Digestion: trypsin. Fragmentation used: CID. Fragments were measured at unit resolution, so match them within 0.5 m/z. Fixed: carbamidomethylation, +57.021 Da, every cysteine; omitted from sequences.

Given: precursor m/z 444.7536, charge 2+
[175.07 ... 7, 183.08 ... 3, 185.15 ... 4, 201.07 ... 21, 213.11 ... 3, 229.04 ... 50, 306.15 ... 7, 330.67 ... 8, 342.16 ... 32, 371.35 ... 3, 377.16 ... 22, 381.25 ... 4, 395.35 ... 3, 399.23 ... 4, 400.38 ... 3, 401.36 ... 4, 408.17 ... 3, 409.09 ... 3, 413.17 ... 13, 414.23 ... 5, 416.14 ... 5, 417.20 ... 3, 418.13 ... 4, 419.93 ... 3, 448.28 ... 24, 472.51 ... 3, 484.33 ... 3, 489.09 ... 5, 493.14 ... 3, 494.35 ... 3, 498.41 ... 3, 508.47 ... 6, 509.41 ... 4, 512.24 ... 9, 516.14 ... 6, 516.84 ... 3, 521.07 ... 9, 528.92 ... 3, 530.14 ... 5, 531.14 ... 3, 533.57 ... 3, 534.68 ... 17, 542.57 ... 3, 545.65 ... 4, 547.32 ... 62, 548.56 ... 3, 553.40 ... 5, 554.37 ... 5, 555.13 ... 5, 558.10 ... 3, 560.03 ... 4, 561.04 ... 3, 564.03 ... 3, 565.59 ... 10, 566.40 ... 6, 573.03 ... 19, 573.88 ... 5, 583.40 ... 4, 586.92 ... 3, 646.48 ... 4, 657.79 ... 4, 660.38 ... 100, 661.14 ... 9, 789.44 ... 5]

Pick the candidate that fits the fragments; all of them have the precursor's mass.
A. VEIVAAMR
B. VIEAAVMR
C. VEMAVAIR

A = VEIVAAMR. Matched b and y ions per candidate: 13 for A, 10 for B and 8 for C.

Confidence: 99%
Fragment ions: y1 = 175.07, a2 = 201.07, b2 = 229.04, y2 = 306.15, y6^2 = 330.67, b3 = 342.16, y3 = 377.16, y4 = 448.28, a5 = 484.33, b5-H2O = 494.35, b5 = 512.24, y5 = 547.32, b6 = 583.40, y6 = 660.38, y7 = 789.44